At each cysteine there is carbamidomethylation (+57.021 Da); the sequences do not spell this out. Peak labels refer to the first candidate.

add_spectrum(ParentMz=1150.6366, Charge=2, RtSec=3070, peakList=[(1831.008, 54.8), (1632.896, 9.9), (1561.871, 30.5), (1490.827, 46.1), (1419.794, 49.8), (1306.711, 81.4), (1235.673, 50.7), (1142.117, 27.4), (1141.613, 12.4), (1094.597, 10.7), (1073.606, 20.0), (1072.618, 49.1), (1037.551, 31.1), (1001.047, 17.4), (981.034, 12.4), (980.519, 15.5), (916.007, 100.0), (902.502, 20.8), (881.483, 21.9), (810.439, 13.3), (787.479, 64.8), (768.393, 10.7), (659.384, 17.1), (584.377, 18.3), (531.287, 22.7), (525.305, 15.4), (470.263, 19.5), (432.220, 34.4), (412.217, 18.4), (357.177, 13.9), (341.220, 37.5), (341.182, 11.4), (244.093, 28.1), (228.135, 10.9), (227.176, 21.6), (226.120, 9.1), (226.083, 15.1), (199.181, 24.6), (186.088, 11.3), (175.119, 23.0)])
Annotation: y1+ +R (175.119) | y4+ +GAE (432.220) | y5+ +V (531.287) | y6+ +K (659.384) | y7+ +K (787.479) | y8+ +D (902.502) | y10+ +GL (1072.618) | y11+ +Y (1235.673) | y12+ +A (1306.711) | y13+ +I (1419.794) | y14+ +A (1490.827) | y15+ +A (1561.871) | y16+ +A (1632.896) | y18+ +PT (1831.008) | y18++ (916.007) | y19++ +E (980.519) | y20++ +N (1037.551) | b2+ +II (227.176) | b3+ +N (341.220) | b4+ +E (470.263) | b8+ (810.439) | b9+ +A (881.483) | a2+ (199.181) | precursor-NH3++ (1142.117) | int NE-H2O (226.083) | int IN (228.135) | int NE (244.093) | int PTAA (341.182) | int INE (357.177) | int PTAAA (412.217) | int PTAAAI (525.305)
Match: IINEPTAAAIAYGLDKKVGAER [confident, 99%]
Modifications: none; Formula: C102H170N28O32; Monoisotopic mass: 2299.2536 Da; Precursor error: +2.2 ppm; Intensity explained: 89%; Bond coverage: 16 of 21; Species: Homo sapiens; Neutral mass: 2299.259 Da

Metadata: Biological source: Homo sapiens. Protein cleavage by trypsin. Dissociation method: HCD.